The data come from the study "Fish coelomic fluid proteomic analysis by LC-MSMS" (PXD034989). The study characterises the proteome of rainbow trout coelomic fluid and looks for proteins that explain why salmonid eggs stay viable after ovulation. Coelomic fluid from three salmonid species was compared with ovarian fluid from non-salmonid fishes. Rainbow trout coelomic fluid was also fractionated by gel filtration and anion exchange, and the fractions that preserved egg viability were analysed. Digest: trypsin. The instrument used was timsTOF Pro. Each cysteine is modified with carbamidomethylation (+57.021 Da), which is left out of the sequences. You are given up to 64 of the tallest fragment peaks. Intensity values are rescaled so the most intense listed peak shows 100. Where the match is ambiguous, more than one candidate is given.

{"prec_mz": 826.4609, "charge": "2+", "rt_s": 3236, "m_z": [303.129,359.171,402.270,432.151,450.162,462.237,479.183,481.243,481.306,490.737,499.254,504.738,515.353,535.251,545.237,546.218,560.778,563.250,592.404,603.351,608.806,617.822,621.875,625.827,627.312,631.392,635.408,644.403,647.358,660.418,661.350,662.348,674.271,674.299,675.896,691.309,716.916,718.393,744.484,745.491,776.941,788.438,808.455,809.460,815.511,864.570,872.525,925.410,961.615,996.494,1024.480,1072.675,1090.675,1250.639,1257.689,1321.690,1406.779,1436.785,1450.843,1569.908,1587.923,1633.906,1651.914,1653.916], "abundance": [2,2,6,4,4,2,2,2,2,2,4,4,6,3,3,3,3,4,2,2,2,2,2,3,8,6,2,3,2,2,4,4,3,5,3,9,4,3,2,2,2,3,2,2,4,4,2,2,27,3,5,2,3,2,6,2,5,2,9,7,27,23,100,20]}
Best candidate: SNTM(+15.99)LQPHVILAIAK (99%)
Elemental formula: C73H126N20O21S
Explained intensity: 60%
Bonds covered: 11 of 14
Observed mass: 1650.907 Da
Order not shown by the fragments: S1-N2, I13-K15
Identified fragments: 402.270: y4; 515.353: y5; 864.570: y8; 961.615: y9; 481.306: y9(2+); 1450.843: y13; 303.129: b3; 450.162: b4; 563.250: b5; 691.309: b6; 925.410: b8; 1024.480: b9; 1250.639: b11; 625.827: b11(2+); 1321.690: b12; 661.350: b12(2+); 716.916: y13-H2O(2+); 432.151: b4-H2O; 545.237: b5-H2O; 546.218: b5-NH3; 627.312: b6-CH4SO; 674.271: b6-NH3; 560.778: b10-NH3(2+); 1257.689: b12-CH4SO; 535.251: a5; 996.494: a9; 1651.914: precursor; 631.392: internal PHVILA